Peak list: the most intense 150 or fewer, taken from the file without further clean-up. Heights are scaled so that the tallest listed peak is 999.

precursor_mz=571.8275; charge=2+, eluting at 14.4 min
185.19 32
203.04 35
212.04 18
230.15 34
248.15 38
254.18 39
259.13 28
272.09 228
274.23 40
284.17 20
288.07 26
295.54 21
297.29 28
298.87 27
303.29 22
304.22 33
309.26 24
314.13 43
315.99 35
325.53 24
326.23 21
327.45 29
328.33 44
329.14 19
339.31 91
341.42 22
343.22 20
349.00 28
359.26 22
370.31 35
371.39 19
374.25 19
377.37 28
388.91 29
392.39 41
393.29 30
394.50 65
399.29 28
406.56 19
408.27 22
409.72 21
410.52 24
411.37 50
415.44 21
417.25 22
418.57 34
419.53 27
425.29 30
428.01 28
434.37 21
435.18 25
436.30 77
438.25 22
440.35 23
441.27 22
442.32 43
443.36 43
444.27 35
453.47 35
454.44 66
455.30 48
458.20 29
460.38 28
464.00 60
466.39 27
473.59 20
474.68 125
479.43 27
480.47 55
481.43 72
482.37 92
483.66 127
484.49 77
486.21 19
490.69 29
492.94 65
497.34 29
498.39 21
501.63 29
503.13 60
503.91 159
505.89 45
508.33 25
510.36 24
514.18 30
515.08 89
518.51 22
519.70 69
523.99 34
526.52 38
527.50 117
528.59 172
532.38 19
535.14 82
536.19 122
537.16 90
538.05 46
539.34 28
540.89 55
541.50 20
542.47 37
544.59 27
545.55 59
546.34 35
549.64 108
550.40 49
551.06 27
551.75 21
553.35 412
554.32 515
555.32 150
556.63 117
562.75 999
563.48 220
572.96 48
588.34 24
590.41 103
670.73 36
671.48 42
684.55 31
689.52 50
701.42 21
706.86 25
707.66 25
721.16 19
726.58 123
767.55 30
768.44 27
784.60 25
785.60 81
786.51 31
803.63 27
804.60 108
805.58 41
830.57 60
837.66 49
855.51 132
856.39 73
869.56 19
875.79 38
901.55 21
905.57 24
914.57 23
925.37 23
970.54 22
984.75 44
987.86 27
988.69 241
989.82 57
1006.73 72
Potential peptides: {"SAEEK(+8.01)K(+8.01)DALK(+8.01)": "99%"}
Molecular formula: C29[13C]18H83N7[15N]6O18; Intensity explained: 31%; Backbone bonds with an ion: 8 of 9; Protein: Chaperone protein DnaK (dnaK, A6QHC3); Species: Staphylococcus aureus; Observed mass: 1141.640 Da; Residues whose order the peaks leave open: A8-L9
Fragment annotation: y3 339.31 | y4 454.44 | y5 590.41 | y6 726.58 | y7 855.51 | y8 984.75 | y9(2+) 528.59 | b4 417.25 | b5 553.35 | b6 689.52 | b7 804.60 | b9 988.69 | b4-18 399.29 | b6-18 671.48 | parent-18(2+) 562.75 | b7+i 805.58 | y7+i 856.39 | b9+i 989.82

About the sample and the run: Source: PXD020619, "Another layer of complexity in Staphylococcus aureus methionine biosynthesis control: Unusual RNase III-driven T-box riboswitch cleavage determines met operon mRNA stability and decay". The sample was prepared from Staphylococcus aureus subsp. aureus str. Newman. The sample was digested using trypsin. Fragmentation mode: CID. Fragment masses are of low resolution, good to about 0.5 m/z.